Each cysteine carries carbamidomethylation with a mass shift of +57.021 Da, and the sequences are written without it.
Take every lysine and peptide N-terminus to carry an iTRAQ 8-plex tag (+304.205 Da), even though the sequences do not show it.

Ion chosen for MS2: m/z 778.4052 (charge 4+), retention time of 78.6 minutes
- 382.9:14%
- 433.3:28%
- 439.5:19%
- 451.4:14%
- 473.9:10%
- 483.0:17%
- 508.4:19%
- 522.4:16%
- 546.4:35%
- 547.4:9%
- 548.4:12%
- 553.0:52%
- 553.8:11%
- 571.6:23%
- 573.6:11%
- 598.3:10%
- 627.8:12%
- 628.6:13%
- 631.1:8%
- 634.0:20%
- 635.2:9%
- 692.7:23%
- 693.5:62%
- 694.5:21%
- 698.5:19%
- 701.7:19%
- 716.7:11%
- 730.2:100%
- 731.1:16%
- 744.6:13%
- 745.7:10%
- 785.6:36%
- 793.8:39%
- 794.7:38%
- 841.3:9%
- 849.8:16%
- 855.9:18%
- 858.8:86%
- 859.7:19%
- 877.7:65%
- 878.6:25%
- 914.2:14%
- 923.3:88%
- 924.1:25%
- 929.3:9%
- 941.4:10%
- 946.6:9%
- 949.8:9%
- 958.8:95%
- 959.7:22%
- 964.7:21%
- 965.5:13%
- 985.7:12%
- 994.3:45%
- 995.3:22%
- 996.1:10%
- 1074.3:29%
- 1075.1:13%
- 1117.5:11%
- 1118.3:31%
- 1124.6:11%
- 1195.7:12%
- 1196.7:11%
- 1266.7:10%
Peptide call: QLFALSCAAEEQGM(+15.99)LPEDLSGVIRR
Match probability: 99%
PTMs: oxidation on M14
Molecular formula: C126[13C]7H220N37[15N]O43S2
Monoisotopic mass: 3109.5843 Da
Precursor mass error: +2.4 ppm
Intensity explained: 57%
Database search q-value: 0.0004
Peak identities:
- 382.9:14% none
- 433.3:28% b1
- 439.5:19% none
- 451.4:14% none
- 473.9:10% none
- 483.0:17% none
- 508.4:19% none
- 522.4:16% none
- 546.4:35% b2
- 547.4:9% b2 iso1
- 548.4:12% none
- 553.0:52% none
- 553.8:11% none
- 571.6:23% y10^2
- 573.6:11% none
- 598.3:10% none
- 627.8:12% none
- 628.6:13% none
- 631.1:8% none
- 634.0:20% none
- 635.2:9% none
- 692.7:23% none
- 693.5:62% b3
- 694.5:21% b3 iso1
- 698.5:19% none
- 701.7:19% y12^2
- 716.7:11% none
- 730.2:100% y13^2
- 731.1:16% none
- 744.6:13% none
- 745.7:10% none
- 785.6:36% none
- 793.8:39% y14^2
- 794.7:38% none
- 841.3:9% none
- 849.8:16% none
- 855.9:18% y23^3 or b13^2
- 858.8:86% y15^2
- 859.7:19% none
- 877.7:65% b5
- 878.6:25% b5 iso1
- 914.2:14% none
- 923.3:88% y16^2
- 924.1:25% none
- 929.3:9% b14^2
- 941.4:10% none
- 946.6:9% b6-H2O
- 949.8:9% none
- 958.8:95% y17^2
- 959.7:22% none
- 964.7:21% b6
- 965.5:13% b6 iso1
- 985.7:12% none
- 994.3:45% y18^2
- 995.3:22% none
- 996.1:10% none
- 1074.3:29% y19^2
- 1075.1:13% none
- 1117.5:11% none
- 1118.3:31% none
- 1124.6:11% b7
- 1195.7:12% b8
- 1196.7:11% b8 iso1
- 1266.7:10% b9

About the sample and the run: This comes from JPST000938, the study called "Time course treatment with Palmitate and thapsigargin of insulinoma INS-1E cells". The sample comes from Rattus rattus. Sample conditions: material: INS-1E insulinoma cells; strain: INS-1E. Enzyme used for proteolysis: trypsin. Instrument: LTQ Orbitrap Velos; fragmentation: CID. Fragment masses are of low resolution, good to about 0.5 m/z.